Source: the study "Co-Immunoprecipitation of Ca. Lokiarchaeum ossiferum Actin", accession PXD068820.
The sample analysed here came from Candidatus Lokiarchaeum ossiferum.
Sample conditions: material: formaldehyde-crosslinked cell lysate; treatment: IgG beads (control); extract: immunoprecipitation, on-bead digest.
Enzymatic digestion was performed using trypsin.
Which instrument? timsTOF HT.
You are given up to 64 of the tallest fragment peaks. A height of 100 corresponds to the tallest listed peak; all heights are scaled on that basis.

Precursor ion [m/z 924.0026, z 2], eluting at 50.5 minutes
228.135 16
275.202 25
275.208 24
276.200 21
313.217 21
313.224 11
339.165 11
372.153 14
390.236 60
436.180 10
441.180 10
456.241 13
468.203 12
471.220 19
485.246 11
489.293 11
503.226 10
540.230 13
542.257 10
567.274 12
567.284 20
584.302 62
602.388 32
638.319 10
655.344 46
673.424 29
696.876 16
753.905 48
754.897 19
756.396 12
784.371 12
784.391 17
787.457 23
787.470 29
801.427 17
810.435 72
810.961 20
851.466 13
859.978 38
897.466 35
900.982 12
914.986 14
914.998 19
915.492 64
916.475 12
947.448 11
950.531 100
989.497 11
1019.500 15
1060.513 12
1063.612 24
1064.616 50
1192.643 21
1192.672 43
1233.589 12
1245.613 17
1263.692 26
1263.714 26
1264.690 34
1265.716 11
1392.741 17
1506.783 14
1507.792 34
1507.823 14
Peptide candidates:
1. GAVINEAELYNALVDKK (prob. 99%)
Calculated monoisotopic mass: 1845.9836 Da
Precursor mass error: +3.8 ppm
Cleavages seen: 13 of 16
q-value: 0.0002
Stretches of unproven order: G1-A2, L13-V14
Explained peaks: {"275.208": "y2", "390.236": "y3", "602.388": "y5", "673.424": "y6", "787.470": "y7", "950.531": "y8", "1063.612": "y9", "1192.643": "y10", "1263.692": "y11", "1392.741": "y12", "696.876": "y12 2+", "1506.783": "y13", "753.905": "y13 2+", "810.435": "y14 2+", "859.978": "y15 2+", "228.135": "b3", "584.302": "b6", "655.344": "b7", "784.391": "b8", "897.466": "b9", "1245.613": "b12", "801.427": "y14-H2O 2+", "851.466": "y15-NH3 2+", "567.274": "b6-NH3", "638.319": "b7-NH3", "914.998": "p-H2O 2+", "915.492": "p-NH3 2+", "1264.690": "y11 M+1"}